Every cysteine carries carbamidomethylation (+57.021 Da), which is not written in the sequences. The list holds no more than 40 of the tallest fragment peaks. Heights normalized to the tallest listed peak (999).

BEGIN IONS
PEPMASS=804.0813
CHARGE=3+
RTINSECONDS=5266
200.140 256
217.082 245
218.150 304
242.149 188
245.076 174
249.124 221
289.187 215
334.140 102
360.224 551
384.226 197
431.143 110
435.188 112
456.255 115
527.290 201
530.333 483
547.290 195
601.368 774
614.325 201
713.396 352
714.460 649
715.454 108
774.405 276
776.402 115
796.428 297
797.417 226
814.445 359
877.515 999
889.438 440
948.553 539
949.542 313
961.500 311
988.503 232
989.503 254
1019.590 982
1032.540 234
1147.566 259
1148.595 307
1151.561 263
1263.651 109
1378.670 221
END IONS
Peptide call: KNNVASVTFADN(deam)EAAYLAGIAAAK
Match confidence: 85%
Next best: KNNVASVTFADNEAAYLAGIAAAK isolated at M+1, 10%
Chemical formula: C106H168N28O36
Precursor mass error: +1.9 ppm
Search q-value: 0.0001
Protein match: BMP family protein (lpp, Q4U3W7)
Residues: 134-157
Taxon: Streptococcus mutans
Observed mass: 2409.222 Da
Residues the ladder does not order: K1-V4, N12-E13, G19-I20, A23-K24
Interpreted peaks for the leading candidate:
ion	m/z
y(2)-H2O	200.140
int N(deam)E-CO	217.082
y(2)	218.150
int LAG	242.149
int N(deam)E	245.076
int TF	249.124
y(3)	289.187
int FAD	334.140
y(4)	360.224
int ADN(deam)E	431.143
int TFAD	435.188
b(4)	456.255
b(5)	527.290
y(6)	530.333
y(7)	601.368
b(6)	614.325
b(7)	713.396
y(8)	714.460
b(8)-H2O	796.428
b(8)-NH3	797.417
b(8)	814.445
y(9)	877.515
y(10)	948.553
b(9)	961.500
y(11)	1019.590
b(10)	1032.540
b(11)	1147.566
y(13)	1263.651
y(14)	1378.670

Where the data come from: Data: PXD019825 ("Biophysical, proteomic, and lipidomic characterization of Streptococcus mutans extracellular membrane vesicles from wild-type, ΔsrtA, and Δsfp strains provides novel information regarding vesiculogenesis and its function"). The material is from Streptococcus mutans serotype C. Streptococcus mutans wild type and deletion mutants of sortase A and the 4'-phosphopantetheinyl transferase Sfp were compared. These runs are the proteomes of cytoplasmic membrane preparations from each strain. The design tests how the gene deletions change the membrane proteome. Cleaved with trypsin. Instrument | Q Exactive HF.